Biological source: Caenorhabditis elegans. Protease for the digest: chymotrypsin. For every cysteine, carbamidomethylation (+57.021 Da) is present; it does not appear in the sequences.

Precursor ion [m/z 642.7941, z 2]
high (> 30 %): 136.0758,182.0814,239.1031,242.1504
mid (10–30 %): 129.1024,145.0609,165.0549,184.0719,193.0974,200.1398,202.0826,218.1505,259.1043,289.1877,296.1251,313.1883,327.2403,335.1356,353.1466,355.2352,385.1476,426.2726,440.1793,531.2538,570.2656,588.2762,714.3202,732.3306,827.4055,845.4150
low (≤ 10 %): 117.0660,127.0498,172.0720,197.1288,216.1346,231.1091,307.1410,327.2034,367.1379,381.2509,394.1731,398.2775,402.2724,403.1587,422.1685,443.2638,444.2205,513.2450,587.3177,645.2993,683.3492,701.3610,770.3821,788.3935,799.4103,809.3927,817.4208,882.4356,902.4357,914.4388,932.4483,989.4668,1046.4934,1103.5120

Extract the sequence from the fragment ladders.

Precursor m/z 642.7941, charge 2+, neutral mass 1283.574 Da.

y ladder (C-terminus first), start = water + proton (19.018):
y1 182.0814: +163.0636 = Y
y2 239.1031: +57.0217 = G
y3 296.1251: +57.0220 = G
y4 353.1466: +57.0215 = G
y5 440.1793: +87.0327 = S
y? 882.4356: +442.2563 = an unresolved gap
End of the y ladder to MH+: 402.15 = an unresolved gap

b ladder, starting at 1.007 for a proton, read from the N-terminus:
b2 145.0609: +144.0536 = a gap that fits G + S (order open)
b3 202.0826: +57.0217 = G
b4 259.1043: +57.0217 = G
b6 403.1587: +144.0544 = a gap that fits G + S (order open)
b7 531.2538: +128.0951 = K
b8 588.2762: +57.0224 = G
b9 645.2993: +57.0231 = G
b10 732.3306: +87.0313 = S
b11 845.4150: +113.0844 = L/I
b12 932.4483: +87.0333 = S
b13 989.4668: +57.0185 = G
b14 1046.4934: +57.0266 = G
b15 1103.5120: +57.0186 = G
Last b -> MH+ - H2O (whole peptide): 163.06 = Y

These steps get as far as (144.0536 Da)GG(144.0544 Da)KGGSLSGGGY, leaving the gaps open. L = Leu or Ile.

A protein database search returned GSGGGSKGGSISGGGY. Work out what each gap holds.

144.0536 = GS (calculated 144.053)
144.0544 = GS (calculated 144.053)
Whole peptide: calculated 1283.574 Da, measured 1283.574.

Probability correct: 99%
Peak assignments: y1+ at 182.0814 | y2+ at 239.1031 | imm(Y) at 136.0758 | b4+ at 259.1043 | b10+ at 732.3306 | b11+ at 845.4150 | y3+ at 296.1251 | y4-H2O+ at 335.1356 | b3+ at 202.0826 | b10-H2O+ at 714.3202 | b2+ at 145.0609 | b11-H2O+ at 827.4055 | b8+ at 588.2762 | y5+ at 440.1793 | b7+ at 531.2538 | y4+ at 353.1466 | b8-H2O+ at 570.2656 | b3-H2O+ at 184.0719 | b6-H2O+ at 385.1476 | a11+ at 817.4208 | b9+ at 645.2993 | b14+ at 1046.4934 | y5-H2O+ at 422.1685 | a4+ at 231.1091 | internal-SK at 216.1346 | b12+ at 932.4483 | y10+ at 882.4356 | b12-H2O+ at 914.4388 | b2-H2O+ at 127.0498 | internal-GGG at 172.0720 | b7-H2O+ at 513.2450 | a2+ at 117.0660 | b13+ at 989.4668 | b15+ at 1103.5120 | b6+ at 403.1587